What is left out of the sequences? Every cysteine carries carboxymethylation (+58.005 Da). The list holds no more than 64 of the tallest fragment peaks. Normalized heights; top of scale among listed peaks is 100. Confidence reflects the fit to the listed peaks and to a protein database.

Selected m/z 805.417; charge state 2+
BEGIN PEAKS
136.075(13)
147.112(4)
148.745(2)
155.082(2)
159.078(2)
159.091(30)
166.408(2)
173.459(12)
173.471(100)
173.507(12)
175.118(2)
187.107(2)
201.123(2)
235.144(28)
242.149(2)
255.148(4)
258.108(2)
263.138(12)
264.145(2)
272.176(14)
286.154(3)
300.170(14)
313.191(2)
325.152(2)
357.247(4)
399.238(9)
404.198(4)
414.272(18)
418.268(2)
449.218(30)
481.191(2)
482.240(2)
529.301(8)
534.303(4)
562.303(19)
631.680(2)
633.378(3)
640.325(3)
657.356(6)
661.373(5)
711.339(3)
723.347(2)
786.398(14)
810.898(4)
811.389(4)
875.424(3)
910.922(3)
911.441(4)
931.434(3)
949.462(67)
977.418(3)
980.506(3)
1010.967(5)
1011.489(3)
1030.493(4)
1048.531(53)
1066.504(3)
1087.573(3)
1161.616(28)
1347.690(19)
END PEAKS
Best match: YVWLVYEQDGPLK [very high]
Elemental formula: C78H112N16O21
Monoisotopic mass: 1608.8188 Da
Share of listed intensity explained: 66%
Source protein: Phosphatidylethanolamine-binding protein 1 (PEBP1, A0A8D1IYQ4)
Observed mass: 1608.819 Da
Residues whose order the peaks leave open: Y1-V2, P11-L12
Ions assigned:
BEGIN PEAKS
136.075(13) [immonium Y]
147.112(4) [y1]
148.745(2) [?]
155.082(2) [GP internal]
159.078(2) [?]
159.091(30) [immonium W]
166.408(2) [?]
173.459(12) [?]
173.471(100) [?]
173.507(12) [?]
175.118(2) [?]
187.107(2) [?]
201.123(2) [?]
235.144(28) [a2]
242.149(2) [?]
255.148(4) [?]
258.108(2) [EQ internal]
263.138(12) [b2]
264.145(2) [?]
272.176(14) [WL-CO internal]
286.154(3) [VW internal]
300.170(14) [WL internal]
313.191(2) [?]
325.152(2) [?]
357.247(4) [y3]
399.238(9) [VWL internal]
404.198(4) [?]
414.272(18) [y4]
418.268(2) [?]
449.218(30) [b3]
481.191(2) [?]
482.240(2) [?]
529.301(8) [y5]
534.303(4) [a4]
562.303(19) [b4]
631.680(2) [?]
633.378(3) [a5]
640.325(3) [y6-NH3]
657.356(6) [y6]
661.373(5) [b5]
711.339(3) [?]
723.347(2) [?]
786.398(14) [y7]
810.898(4) [?]
811.389(4) [?]
875.424(3) [?]
910.922(3) [?]
911.441(4) [?]
931.434(3) [?]
949.462(67) [y8]
977.418(3) [?]
980.506(3) [?]
1010.967(5) [?]
1011.489(3) [?]
1030.493(4) [?]
1048.531(53) [y9]
1066.504(3) [?]
1087.573(3) [?]
1161.616(28) [y10]
1347.690(19) [y11]
END PEAKS

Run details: Derived from Sus scrofa. Experimental condition: material: vocal fold; treatment: native (not decellularized). Digest: trypsin. The instrument was Orbitrap Fusion.